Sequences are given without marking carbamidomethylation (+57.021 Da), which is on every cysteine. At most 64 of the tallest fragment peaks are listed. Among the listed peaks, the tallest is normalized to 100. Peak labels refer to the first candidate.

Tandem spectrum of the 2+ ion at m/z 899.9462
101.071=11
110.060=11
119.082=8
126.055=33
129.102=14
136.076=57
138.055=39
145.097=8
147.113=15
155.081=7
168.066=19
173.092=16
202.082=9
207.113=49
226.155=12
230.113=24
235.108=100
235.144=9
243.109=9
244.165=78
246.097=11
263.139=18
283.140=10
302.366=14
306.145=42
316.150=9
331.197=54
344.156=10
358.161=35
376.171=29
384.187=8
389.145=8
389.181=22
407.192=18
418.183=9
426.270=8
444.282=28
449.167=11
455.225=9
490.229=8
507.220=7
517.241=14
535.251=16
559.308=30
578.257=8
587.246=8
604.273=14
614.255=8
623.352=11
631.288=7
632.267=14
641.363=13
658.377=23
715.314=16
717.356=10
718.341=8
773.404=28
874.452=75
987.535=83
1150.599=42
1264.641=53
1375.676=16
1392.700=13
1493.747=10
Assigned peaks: y1 +K at 147.113; y2 +P at 244.165; y3 +S at 331.197; y4 +L at 444.282; y5 +D at 559.308; y6 +V at 658.377; y7 +D at 773.404; y8 +T at 874.452; y9 +L at 987.535; y10 +Y at 1150.599; y11 +N at 1264.641; y12 +Q at 1392.700; y13 +T at 1493.747; b2 +YA at 235.108; b3 +A at 306.145; b4 +T at 407.192; b5 +Q at 535.251; y1-H2O at 129.102; y2-H2O at 226.155; y4-H2O at 426.270; y12-NH3 at 1375.676; b4-H2O at 389.181; b5-H2O at 517.241; b6-H2O at 631.288; b6-NH3 at 632.267; a2 at 207.113; internal AT-CO at 145.097; internal AT-H2O at 155.081; internal AT at 173.092; internal TQ at 230.113; internal QN at 243.109; internal TDV at 316.150; internal TQN at 344.156; internal TQNY at 507.220; imm. Q at 101.071; imm. Y at 136.076
Suggested sequence: YAATQNYLTDVDLSPK, high, 99%
Chemical formula: C80H123N19O28; Calculated mass: 1797.8785 Da; Matched intensity: 72%; Cleavages seen: 14 of 15; Observed mass: 1797.878 Da

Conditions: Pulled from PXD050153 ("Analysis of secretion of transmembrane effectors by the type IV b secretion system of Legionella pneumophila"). Sample organism: Legionella pneumophila. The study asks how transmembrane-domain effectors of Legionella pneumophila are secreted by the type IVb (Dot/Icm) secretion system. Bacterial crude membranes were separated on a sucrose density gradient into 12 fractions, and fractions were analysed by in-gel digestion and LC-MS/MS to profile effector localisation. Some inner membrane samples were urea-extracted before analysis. Peptides were generated by digestion with trypsin. Spectra were acquired by HCD fragmentation; the instrument was Q Exactive.